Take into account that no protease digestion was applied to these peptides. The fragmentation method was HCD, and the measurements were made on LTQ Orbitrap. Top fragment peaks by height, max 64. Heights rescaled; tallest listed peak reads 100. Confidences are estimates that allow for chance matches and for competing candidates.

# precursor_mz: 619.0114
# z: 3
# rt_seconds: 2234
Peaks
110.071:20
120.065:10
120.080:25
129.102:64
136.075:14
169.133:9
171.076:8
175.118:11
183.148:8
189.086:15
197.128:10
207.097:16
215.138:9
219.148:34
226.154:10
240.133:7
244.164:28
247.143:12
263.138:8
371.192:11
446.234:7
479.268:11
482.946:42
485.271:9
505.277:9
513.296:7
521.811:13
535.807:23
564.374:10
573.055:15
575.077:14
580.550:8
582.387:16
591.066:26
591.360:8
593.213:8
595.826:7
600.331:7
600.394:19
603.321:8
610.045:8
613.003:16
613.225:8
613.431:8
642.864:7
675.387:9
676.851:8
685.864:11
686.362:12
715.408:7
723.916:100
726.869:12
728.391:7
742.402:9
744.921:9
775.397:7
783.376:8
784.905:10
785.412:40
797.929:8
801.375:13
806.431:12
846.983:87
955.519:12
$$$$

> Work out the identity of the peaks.
244.164 y2 +PK, 600.331 y5 +DIQ, 728.391 y6 +Q, 785.412 y7 +G, 955.519 y9 +GI, 479.268 b8 2+, 535.807 b9 2+ +I, 685.864 b12 2+ +GQD, 742.402 b13 2+ +I, 806.431 b14 2+ +Q, 129.102 y1-H2O, 226.154 y2-H2O, 240.133 b2-H2O, 676.851 b12-H2O 2+, 613.003 precursor-H2O 3+, 120.080 imm(F), 686.362 b12 2+ isotope

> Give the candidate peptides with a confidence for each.
EKRPKNFGIGQDIQPK
Conf.: firm